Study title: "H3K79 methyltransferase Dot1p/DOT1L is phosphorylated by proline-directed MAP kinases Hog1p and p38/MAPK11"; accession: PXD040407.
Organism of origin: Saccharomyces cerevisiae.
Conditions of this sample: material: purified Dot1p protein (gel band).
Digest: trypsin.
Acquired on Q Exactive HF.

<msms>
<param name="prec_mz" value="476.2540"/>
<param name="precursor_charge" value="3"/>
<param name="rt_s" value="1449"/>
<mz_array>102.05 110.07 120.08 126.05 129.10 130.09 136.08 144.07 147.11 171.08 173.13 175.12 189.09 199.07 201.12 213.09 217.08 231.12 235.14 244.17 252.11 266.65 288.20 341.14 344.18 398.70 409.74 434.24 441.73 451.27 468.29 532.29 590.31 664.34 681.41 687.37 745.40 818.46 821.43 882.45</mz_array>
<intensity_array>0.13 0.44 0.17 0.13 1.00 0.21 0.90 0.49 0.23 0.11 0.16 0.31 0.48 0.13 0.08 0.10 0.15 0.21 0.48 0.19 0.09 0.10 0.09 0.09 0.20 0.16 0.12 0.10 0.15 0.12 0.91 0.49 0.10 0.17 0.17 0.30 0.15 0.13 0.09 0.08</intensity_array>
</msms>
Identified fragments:
175.12,y1 +R
288.20,y2 +I
532.29,y4 +PM(+15.99)
266.65,y4^2
745.40,y6 +NV
882.45,y7 +H
441.73,y7^2
217.08,b2 +DT
398.70,b7^2
468.29,y4-64
681.41,y6-64
818.46,y7-64
409.74,y7-64^2
199.07,b2-18
664.34,b6-18
189.09,a2
110.07,H immonium
First choice: DTSIKHNVPM(+15.99)IR
Match confidence: 0.99
Mods: oxidation on M10
Mass error: +0.2 ppm
Explained intensity: 43%
Cleavages seen: 7 of 11
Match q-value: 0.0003
Taxon: Saccharomyces cerevisiae
Residues whose order the peaks leave open: D1-T2, S3-K5, P9-M10